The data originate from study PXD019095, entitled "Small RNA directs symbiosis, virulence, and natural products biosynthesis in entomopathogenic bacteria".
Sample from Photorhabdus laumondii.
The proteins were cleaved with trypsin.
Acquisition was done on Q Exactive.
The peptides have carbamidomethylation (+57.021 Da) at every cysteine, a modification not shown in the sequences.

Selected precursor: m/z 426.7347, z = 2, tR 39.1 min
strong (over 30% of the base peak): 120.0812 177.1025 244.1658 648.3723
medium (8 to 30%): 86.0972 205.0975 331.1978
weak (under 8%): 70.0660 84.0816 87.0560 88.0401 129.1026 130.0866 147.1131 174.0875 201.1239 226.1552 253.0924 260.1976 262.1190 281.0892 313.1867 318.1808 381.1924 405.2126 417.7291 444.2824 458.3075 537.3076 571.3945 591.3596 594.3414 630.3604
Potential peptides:
  GFGFISPK [99%]
Modified residues: none
Elemental formula: C42H61N9O10
Backbone bonds with an ion: 6 of 7
Observed mass: 851.455 Da
Order not shown by the fragments: G1-F2
Annotated peaks:
  70.0660 immonium P
  84.0816 immonium K-NH3
  86.0972 immonium L/I
  120.0812 immonium F
  129.1026 y1-H2O
  130.0866 y1-NH3
  147.1131 y1
  177.1025 a2
  201.1239 internal IS
  205.0975 b2
  226.1552 y2-H2O
  244.1658 y2
  262.1190 b3
  313.1867 y3-H2O
  318.1808 internal GFI
  331.1978 y3
  405.2126 internal GFIS
  417.7291 precursor-H2O++
  444.2824 y4
  630.3604 y6-H2O
  648.3723 y6